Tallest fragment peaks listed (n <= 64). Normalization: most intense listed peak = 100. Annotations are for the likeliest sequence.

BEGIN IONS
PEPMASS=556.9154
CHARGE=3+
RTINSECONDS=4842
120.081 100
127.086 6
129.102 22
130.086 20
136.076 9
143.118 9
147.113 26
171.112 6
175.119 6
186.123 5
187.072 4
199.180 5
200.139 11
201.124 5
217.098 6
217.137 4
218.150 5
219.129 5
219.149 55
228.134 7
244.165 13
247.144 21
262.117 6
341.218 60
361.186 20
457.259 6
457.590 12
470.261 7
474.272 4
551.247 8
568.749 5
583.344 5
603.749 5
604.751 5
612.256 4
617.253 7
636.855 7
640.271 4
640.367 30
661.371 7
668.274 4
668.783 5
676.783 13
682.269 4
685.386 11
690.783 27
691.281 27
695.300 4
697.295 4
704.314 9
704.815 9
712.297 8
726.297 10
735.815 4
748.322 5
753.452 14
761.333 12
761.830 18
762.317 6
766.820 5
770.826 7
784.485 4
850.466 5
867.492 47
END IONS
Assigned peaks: 147.113 y(1), 218.150 y(2), 612.256 y(11) 2+, 668.783 y(12) 2+, 704.314 y(13) 2+, 761.333 y(14) 2+, 262.117 b(2), 129.102 y(1)-H2O, 130.086 y(1)-NH3, 200.139 y(2)-H2O, 201.124 y(2)-NH3, 603.749 y(11)-NH3 2+, 695.300 y(13)-H2O 2+, 551.247 p-NH3 3+, 120.081 F immonium, 136.076 Y immonium, 704.815 y(13) 2+ isotope, 761.830 y(14) 2+ isotope
Match: FNALFAQGNYSEAAK plus a calcium ion in place of two protons (+37.947 Da), site not determined (uncertain)
Neutral mass: 1667.724 Da

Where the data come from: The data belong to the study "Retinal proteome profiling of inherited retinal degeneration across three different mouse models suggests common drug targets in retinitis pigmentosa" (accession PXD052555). The sample material stems from Mus musculus. Sample conditions: material: retina; genotype: wild type; health: healthy; time: postnatal day 38; setting: dark rearing to postnatal day 28, then cyclic light rearing for 9 days; sex: female. Proteins were digested with trypsin. The peptide ions were fragmented by HCD; the mass spectrometer was Q Exactive.